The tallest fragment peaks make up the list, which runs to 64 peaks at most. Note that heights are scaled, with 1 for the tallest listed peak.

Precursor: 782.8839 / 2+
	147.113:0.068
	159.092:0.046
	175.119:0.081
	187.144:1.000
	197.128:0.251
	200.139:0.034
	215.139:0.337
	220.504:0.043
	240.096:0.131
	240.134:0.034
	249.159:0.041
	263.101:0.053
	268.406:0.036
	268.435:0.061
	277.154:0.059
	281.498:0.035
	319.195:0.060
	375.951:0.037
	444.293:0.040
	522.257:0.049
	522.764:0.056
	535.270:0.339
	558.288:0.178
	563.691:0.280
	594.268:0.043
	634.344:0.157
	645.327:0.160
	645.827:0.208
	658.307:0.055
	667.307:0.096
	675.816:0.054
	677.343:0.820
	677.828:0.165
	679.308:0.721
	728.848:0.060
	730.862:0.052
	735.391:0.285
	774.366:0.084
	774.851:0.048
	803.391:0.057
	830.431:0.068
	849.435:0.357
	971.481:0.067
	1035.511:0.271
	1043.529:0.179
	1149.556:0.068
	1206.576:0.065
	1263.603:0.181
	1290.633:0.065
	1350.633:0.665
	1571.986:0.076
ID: TLSGGNWNTVSETAK
How sure: secure
Mods: none | Formula: C66H105N19O25 | Theoretical neutral mass: 1563.7529 Da | Protein's organism: Homo sapiens | Precursor neutral mass: 1563.753 Da | Order not fixed by the main ion series: T1-L2, S11-E12, T13-A14
Identified fragments: y1 = 147.113 | W immonium = 159.092 | a2 = 187.144 | b2-18 = 197.128 | y2-18 = 200.139 | b2 = 215.139 | y3 = 319.195 | y5 = 535.270 | y6 = 634.344 | y13-17^2 = 667.307 | y13^2 = 675.816 | y7 = 735.391 | prec-17^2 = 774.366 | y8 = 849.435 | y9 = 1035.511 | y10 = 1149.556 | y11 = 1206.576 | y12 = 1263.603 | y13 = 1350.633

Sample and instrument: This one is from Homo sapiens. The sample: strain: NB4; material: cells; medium: RPMI-1640; method: label-free nanoLC-MS/MS, Q Exactive, Top10 HCD. The fragments were produced by HCD.